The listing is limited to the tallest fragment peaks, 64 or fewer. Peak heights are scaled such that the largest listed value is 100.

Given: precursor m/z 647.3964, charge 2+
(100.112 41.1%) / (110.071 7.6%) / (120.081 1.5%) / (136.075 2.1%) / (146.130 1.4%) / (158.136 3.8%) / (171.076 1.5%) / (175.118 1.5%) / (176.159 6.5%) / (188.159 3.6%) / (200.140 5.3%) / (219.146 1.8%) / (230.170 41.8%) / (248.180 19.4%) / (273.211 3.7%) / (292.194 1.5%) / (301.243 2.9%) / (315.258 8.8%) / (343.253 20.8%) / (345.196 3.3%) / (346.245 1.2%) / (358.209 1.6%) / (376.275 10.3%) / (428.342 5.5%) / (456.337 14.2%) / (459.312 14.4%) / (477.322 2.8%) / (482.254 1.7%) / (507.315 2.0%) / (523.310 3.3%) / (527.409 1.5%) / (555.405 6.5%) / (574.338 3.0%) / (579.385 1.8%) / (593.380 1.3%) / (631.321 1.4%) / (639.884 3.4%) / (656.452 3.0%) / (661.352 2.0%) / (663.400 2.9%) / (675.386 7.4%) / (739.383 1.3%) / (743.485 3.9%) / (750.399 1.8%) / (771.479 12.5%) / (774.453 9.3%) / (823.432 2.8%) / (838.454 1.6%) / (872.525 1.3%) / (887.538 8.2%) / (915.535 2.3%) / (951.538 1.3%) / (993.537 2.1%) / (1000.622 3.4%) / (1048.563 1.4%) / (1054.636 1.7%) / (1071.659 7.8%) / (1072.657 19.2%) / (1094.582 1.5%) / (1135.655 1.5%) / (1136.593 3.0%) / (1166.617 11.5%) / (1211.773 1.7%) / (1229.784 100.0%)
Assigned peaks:
ion	m/z
y1	376.275
y2	523.310
y4	739.383
y5	838.454
y6	951.538
b1	343.253
b2	456.337
b3	555.405
b4	656.452
b5	771.479
y2-CH4SO	459.312
y3-CH4SO	574.338
y4-CH4SO	675.386
y5-CH4SO	774.453
y6-CH4SO	887.538
a1	315.258
a2	428.342
a3	527.409
a5	743.485
whole tag	230.170
Top candidate: [+229.1629]-LIVTDM[+15.9949]K[+229.1629] 0.99
Error: +0.2 ppm; Backbone bonds with an ion: 6 of 6; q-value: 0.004; Protein match: Uncharacterized protein (NEMVEDRAFT_v1g247335, A7STM9); Taxon: Nematostella vectensis; Stretches of unproven order: none

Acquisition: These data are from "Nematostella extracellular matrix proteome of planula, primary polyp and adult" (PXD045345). Sample organism: Nematostella vectensis. Recorded for this sample: material: decellularized mesoglea (extracellular matrix). Digestion enzyme: trypsin. The data come from Q Exactive.